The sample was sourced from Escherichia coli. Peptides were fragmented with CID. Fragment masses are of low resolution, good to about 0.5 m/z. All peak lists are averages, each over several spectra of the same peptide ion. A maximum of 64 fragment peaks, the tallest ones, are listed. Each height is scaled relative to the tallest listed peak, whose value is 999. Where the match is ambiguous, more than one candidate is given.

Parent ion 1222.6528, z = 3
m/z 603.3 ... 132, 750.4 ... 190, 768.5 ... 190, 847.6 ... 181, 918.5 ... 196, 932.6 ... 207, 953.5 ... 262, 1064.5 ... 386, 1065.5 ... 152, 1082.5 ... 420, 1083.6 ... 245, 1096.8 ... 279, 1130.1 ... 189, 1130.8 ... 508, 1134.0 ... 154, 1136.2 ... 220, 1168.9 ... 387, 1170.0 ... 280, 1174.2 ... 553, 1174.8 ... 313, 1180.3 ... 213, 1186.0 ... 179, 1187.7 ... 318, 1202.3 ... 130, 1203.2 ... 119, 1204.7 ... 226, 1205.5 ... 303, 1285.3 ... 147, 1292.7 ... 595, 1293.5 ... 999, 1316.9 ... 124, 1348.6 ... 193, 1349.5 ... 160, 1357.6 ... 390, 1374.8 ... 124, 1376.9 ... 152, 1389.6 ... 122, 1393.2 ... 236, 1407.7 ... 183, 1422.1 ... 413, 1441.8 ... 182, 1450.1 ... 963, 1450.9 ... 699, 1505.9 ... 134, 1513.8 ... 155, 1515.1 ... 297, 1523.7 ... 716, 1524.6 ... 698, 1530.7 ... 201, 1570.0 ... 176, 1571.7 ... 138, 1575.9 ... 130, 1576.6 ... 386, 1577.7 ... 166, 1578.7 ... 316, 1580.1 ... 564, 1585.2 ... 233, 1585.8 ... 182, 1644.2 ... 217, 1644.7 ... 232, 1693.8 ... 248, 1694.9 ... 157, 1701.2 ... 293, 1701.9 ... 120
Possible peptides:
- EHLIQFGGAEPVEGKPIAVYGAGTGLGVAHLVHVDK	fairly high, 90%
Modified residues: none | Elemental formula: C167H261N45O48 | Residues the ladder does not order: E1-L3, I4-Q5, P11-E13, G14-I17, A18-V19, G21-G25, L26-V28, A29-V32, H33-D35
Labelled peaks: 918.5 is y8, 1187.7 is y11, 1530.7 is y16, 1693.8 is y17, 932.6 is y19++, 1130.1 is y23++, 1292.7 is y26++, 1357.6 is y27++, 1393.2 is y28++, 1450.1 is y30++, 1523.7 is y31++, 1644.2 is y33++, 768.5 is b6, 953.5 is b9, 1082.5 is b10, 1407.7 is b13, 1374.8 is b28++, 1585.2 is b32++, 1174.2 is b35+++, 1513.8 is y16-NH3, 603.3 is b5-H2O, 750.4 is b6-H2O, 1064.5 is b10-H2O, 1389.6 is b13-H2O, 847.6 is y7 or y17++, 1575.9 is b32-H2O++ or b15-NH3, 1083.6 is b10 M+1, 1694.9 is y17 M+1